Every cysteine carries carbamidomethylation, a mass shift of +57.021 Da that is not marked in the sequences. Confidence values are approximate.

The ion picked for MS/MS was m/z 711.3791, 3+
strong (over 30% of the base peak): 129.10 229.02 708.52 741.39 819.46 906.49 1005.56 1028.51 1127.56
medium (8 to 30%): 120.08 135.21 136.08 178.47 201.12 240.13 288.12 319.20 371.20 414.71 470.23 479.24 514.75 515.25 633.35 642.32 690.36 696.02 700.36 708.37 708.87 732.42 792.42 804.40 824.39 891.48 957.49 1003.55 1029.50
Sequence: KEQANAVSEAVVSSVNTVATK, probability 99%
Modified residues: none; Molecular formula: C89H154N26O34; Theoretical neutral mass: 2131.1121 Da; Cleavages seen: 11 of 20; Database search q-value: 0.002; Measured neutral mass: 2131.115 Da; Specificity: one end was not made by the enzyme; Order not fixed by the main ion series: K1-A6, N16-V18, A19-K21
Identified fragments:
| m/z | ion |
|---|---|
| 319.20 | y3 |
| 633.35 | y6 |
| 732.42 | y7 |
| 819.46 | y8 |
| 906.49 | y9 |
| 1005.56 | y10 |
| 642.32 | b6 |
| 741.39 | b7 |
| 371.20 | b7(2+) |
| 414.71 | b8(2+) |
| 479.24 | b9(2+) |
| 1028.51 | b10 |
| 514.75 | b10(2+) |
| 1127.56 | b11 |
| 129.10 | y1-H2O |
| 201.12 | y4-NH3(2+) |
| 240.13 | b2-H2O |
| 470.23 | b9-H2O(2+) |
| 288.12 | int(SEA) |
| 515.25 | b10(2+) iso1 |

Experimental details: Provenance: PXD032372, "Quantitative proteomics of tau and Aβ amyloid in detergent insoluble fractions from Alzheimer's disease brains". This sample is of Homo sapiens origin. Sample conditions: material: frontal cortex; clinical group: Alzheimer's disease. Peptides were produced with Lys-N as the protease. Instrument: Orbitrap Eclipse, HCD.